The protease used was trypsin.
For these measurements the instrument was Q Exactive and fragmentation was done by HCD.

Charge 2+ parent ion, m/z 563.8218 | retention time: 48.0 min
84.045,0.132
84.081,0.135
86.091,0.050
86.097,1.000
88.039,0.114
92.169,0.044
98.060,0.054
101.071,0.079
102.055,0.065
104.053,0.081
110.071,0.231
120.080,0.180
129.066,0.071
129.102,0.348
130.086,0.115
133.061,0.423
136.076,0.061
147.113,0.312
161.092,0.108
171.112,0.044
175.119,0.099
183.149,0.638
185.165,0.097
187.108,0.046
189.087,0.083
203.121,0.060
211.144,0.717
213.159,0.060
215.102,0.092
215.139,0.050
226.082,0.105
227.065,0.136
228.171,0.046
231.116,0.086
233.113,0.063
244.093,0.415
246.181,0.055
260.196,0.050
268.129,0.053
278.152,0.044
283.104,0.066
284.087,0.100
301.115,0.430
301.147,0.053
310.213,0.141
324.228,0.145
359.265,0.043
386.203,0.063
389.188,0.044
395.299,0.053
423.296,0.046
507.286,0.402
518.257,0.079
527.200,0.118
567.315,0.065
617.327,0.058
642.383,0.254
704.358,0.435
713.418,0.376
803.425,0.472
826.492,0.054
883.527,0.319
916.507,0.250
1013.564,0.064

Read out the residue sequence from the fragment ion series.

A neutral mass of 1125.629 Da follows from the precursor at m/z 563.8218 with charge 2+.

y fragments, read from the C-terminus, starting with one water and one proton (19.018):
y1 147.113: +128.095 = K
y? 518.257: +371.144 = a gap, not read here
y? 617.327: +99.070 = V
y? 704.358: +87.031 = S
y? 803.425: +99.067 = V
y? 916.507: +113.082 = L/I
y? 1013.564: +97.057 = P
Mass difference, last y ion to MH+: 113.07 = L/I

Reading the b ions from the N-terminus, with a proton (1.007) as the start:
b2 211.144: +210.137 = perhaps L/I + P (order unknown)
b3 324.228: +113.084 = L/I
b4 423.296: +99.068 = V

Reading, N- to C-terminus: LPLVSV<gap 371.144>K (unresolved stretches are given as masses). Leu and Ile weigh the same, so both are written L.

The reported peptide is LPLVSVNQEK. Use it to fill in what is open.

- NQE: calculated 371.144, observed 371.144
Peptide mass: 1125.639 Da (calculated).

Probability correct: 0.90
Marked peaks:
mz,ion
84.045,E-H2O immonium
84.081,K-NH3 immonium
86.097,L/I immonium
101.071,Q immonium
102.055,E immonium
129.102,y1-H2O
130.086,y1-NH3
147.113,y1
183.149,a2
185.165,int(LV-CO)
187.108,int(VS)
211.144,b2
213.159,int(LV)
310.213,int(PLV)
324.228,b3
386.203,y3-H2O
395.299,a4
423.296,b4
507.286,y9^2+
518.257,y4
617.327,y5
704.358,y6
803.425,y7
916.507,y8
1013.564,y9